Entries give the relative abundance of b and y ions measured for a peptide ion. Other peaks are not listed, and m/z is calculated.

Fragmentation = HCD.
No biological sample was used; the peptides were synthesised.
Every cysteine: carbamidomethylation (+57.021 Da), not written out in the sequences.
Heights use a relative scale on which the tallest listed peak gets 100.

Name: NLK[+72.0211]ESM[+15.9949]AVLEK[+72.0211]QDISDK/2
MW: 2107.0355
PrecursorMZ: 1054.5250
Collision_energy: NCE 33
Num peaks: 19
147.113 17 y1
228.134 15 b2
262.140 17 y2
349.172 53 y3
428.250 100 b3
462.256 22 y4
557.293 17 b4
577.283 33 y5
705.341 30 y6
862.398 9 b7
905.457 62 y7
961.466 9 b8
1034.500 43 y8
1147.584 80 y9
1246.652 43 y10
1317.690 38 y11
1464.725 10 y12
1551.757 16 y13
1680.800 11 y14

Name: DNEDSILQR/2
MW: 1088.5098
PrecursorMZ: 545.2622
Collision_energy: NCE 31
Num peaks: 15
175.119 71 y1
230.077 82 b2
303.178 55 y2
308.692 1 y5(2+)
359.120 16 b3
416.262 100 y3
474.147 4 b4
529.346 41 y4
561.179 3 b5
616.378 95 y5
674.263 1 b6
731.405 98 y6
787.347 1 b7
860.447 68 y7
915.405 1 b8

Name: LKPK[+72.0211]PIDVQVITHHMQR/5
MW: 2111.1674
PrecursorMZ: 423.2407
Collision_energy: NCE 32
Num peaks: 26
175.119 74 y1
242.186 18 b2
270.181 26 b4(2+)
286.142 32 y4(2+)
303.178 14 y2
308.161 7 y7(3+)
354.672 19 y5(2+)
405.195 100 y6(2+)
432.763 24 b7(2+)
434.218 18 y3
461.737 80 y7(2+)
482.297 22 b8(2+)
511.272 57 y8(2+)
525.280 16 y13(3+)
539.355 10 b4
560.326 3 b14(3+)
571.277 51 y4
575.301 26 y9(2+)
624.337 17 y15(3+)
636.408 4 b5
652.403 2 b11(2+)
682.349 10 y11(2+)
708.336 5 y5
809.384 20 y6
864.519 31 b7
963.587 18 b8